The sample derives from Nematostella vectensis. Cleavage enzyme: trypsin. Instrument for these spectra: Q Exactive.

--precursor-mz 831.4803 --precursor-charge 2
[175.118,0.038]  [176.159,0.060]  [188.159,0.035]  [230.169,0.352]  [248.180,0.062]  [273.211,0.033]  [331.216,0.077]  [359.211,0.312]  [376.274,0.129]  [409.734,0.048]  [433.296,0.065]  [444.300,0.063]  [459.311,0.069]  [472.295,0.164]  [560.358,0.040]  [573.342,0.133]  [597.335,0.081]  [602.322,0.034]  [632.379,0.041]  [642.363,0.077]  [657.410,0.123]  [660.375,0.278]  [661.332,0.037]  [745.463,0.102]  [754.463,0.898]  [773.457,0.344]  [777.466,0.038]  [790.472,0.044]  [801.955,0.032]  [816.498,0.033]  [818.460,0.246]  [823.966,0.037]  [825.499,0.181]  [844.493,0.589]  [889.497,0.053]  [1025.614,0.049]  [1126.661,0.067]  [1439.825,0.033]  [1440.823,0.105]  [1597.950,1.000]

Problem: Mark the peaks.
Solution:
230.17: whole tag
331.22: a1
359.21: b1
376.27: y1
409.73: y5++
444.30: a2
459.31: y2-CH4SO
472.30: b2
560.36: y3-CH4SO
573.34: b3
632.38: a4
642.36: b4-H2O
657.41: y4-CH4SO
660.38: b4
745.46: a5
754.46: y5-CH4SO
773.46: b5
816.50: a6
818.46: y5
825.50: y6-CH4SO
844.49: b6
889.50: y6
1025.61: y8-CH4SO
1126.66: y9-CH4SO

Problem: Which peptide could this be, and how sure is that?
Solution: (tmt)-EITSLAPPTM(ox)K(tmt) (99%)

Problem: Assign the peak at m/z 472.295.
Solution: The ion b2 gives the peak at m/z 472.295; it corresponds to the first 2 residues (EI), charge 1+.

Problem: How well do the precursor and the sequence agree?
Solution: Calculated m/z 831.4810 implies an error of -0.9 ppm.

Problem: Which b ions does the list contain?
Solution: b1, b2, b3, b4, b5 and b6.

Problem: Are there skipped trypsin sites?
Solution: No missed cleavages.